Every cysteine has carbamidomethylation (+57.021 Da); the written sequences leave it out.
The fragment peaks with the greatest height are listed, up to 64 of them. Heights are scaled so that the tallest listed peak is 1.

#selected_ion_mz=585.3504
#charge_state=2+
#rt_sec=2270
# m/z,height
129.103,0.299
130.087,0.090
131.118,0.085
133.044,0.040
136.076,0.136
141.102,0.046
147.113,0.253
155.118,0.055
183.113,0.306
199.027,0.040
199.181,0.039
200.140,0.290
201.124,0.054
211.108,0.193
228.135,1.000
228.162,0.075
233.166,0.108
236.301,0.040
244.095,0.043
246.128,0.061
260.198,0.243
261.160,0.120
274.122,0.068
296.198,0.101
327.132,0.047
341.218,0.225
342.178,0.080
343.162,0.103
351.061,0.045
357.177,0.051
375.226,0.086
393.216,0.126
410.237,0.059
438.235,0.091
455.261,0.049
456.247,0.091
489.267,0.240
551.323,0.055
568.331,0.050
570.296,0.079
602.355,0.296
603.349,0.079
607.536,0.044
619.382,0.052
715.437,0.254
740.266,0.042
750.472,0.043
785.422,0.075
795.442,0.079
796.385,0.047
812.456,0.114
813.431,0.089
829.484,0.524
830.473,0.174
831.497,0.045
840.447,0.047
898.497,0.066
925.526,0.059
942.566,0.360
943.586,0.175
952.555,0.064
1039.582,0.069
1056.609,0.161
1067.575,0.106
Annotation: b(2) 228.135, y(7) 829.484, y(8) 942.566, y(1)-H2O 129.103, y(5) 602.355, a(2) 200.140, y(6) 715.437, y(1) 147.113, y(2) 260.198, y(4) 489.267, b(3) 341.218, b(2)-NH3 211.108, y(9) 1056.609, y(7)-NH3 812.456, int. LND 343.162, int. LLND 456.247, b(4)-NH3 438.235, y(1)-NH3 130.087, y(3) 375.226, int. NLN 342.178, y(9)-NH3 1039.582, b(5)-NH3 551.323, b(4) 455.261
Peptide matches:
* LNLNLLNDLK | 0.99
Formula: C52H92N14O16; Calculated monoisotopic mass: 1168.6816 Da; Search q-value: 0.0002; Measured neutral mass: 1168.686 Da; Residues the ladder does not order: none

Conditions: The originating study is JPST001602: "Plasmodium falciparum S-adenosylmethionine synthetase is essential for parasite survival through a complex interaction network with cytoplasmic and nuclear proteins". Biotin labelling (50 µM); streptavidin bead enrichment; SP3 tryptic digestion; nanoLC on HSS-T3 C18 with a 40-min gradient; Orbitrap Exploris 480 positive-mode DDA Top10; label-free quantification in MaxQuant; three technical replicates. Protein cleavage by trypsin. Note that fragmentation was by HCD.